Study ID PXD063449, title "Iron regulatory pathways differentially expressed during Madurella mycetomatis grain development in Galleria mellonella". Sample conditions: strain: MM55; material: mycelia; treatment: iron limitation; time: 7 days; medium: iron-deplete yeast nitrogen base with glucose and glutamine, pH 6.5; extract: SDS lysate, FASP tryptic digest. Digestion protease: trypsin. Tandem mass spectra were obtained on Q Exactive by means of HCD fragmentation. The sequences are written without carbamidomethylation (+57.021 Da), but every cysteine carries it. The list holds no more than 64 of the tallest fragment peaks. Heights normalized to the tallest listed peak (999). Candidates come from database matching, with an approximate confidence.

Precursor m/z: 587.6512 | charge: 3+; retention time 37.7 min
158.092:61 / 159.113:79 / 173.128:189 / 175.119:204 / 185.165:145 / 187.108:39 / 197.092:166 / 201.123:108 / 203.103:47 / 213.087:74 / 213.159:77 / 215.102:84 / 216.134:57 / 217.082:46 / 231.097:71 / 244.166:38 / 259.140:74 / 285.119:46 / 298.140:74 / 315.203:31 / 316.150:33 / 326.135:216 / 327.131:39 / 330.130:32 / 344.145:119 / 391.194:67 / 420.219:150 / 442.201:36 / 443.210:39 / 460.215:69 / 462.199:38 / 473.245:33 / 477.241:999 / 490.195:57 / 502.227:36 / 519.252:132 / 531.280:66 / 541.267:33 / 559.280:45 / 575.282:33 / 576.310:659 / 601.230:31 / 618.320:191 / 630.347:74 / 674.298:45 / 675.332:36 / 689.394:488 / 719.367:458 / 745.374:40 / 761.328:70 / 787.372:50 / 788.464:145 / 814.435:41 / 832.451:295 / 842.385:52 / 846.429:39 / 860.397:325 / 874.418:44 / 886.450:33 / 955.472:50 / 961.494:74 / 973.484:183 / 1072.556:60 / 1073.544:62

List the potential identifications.
VSKSEVDDIVLVGGSTR, probability 99%

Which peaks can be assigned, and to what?
158.092 y1-NH3 | 159.113 a2 | 175.119 y1 | 185.165 internal IV-CO | 187.108 b2 | 213.159 internal IV | 215.102 internal VD | 216.134 internal SK | 217.082 internal SE | 259.140 y2-NH3 | 298.140 internal SEV-H2O | 315.203 b3 | 316.150 internal SEV | 326.135 internal EVD-H2O | 330.130 internal VDD | 344.145 internal EVD | 420.219 y4 | 460.215 y5-NH3 | 477.241 y5 | 531.280 b5 | 559.280 y6-NH3 | 576.310 y6 | 630.347 b6 | 689.394 y7 | 745.374 b7 | 788.464 y8 | 842.385 b8-H2O | 860.397 b8 | 955.472 b9-H2O | 973.484 b9 | 1072.556 b10

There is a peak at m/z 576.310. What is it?
m/z 576.310 is y6: the last 6 residues (VGGSTR), charge 1+.

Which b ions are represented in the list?
b2, b3, b5, b6, b7, b8, b9 and b10.

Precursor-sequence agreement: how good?
The theoretical m/z is 587.6511, which gives an error of +0.1 ppm.

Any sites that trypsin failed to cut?
Yes, 1: after K3.